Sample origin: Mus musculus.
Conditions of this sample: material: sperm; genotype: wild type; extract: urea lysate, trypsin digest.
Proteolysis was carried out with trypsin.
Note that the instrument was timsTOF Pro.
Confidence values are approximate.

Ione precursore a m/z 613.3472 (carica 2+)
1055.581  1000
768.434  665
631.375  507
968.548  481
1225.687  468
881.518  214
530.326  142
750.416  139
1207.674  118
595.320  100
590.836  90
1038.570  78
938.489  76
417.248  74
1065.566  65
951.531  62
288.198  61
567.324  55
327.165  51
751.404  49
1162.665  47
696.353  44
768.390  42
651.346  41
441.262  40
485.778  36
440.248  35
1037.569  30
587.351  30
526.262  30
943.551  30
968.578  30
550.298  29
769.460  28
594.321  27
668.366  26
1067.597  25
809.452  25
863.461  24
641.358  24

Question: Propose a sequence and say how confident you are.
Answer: (cam)-LSSLHTLELR
Match probability: 85%
Not ruled out: none of these - 15%

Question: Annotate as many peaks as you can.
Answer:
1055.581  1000 [y9]
768.434  665 [y6]
631.375  507 [y5]
968.548  481 [y8]
1225.687  468 [precursor]
881.518  214 [y7]
530.326  142 [y4]
750.416  139 [y6-18]
1207.674  118 [unknown]
595.320  100 [b5]
590.836  90 [unknown]
1038.570  78 [unknown]
938.489  76 [b8]
417.248  74 [y3]
1065.566  65 [unknown]
951.531  62 [y8-17]
288.198  61 [unknown]
567.324  55 [a5]
327.165  51 [b3-18]
751.404  49 [y6-17]
1162.665  47 [unknown]
696.353  44 [unknown]
768.390  42 [unknown]
651.346  41 [unknown]
441.262  40 [y7^2]
485.778  36 [unknown]
440.248  35 [b4-18]
1037.569  30 [y9-18]
587.351  30 [unknown]
526.262  30 [unknown]
943.551  30 [unknown]
968.578  30 [unknown]
550.298  29 [unknown]
769.460  28 [unknown]
594.321  27 [unknown]
668.366  26 [unknown]
1067.597  25 [unknown]
809.452  25 [b7]
863.461  24 [unknown]
641.358  24 [unknown]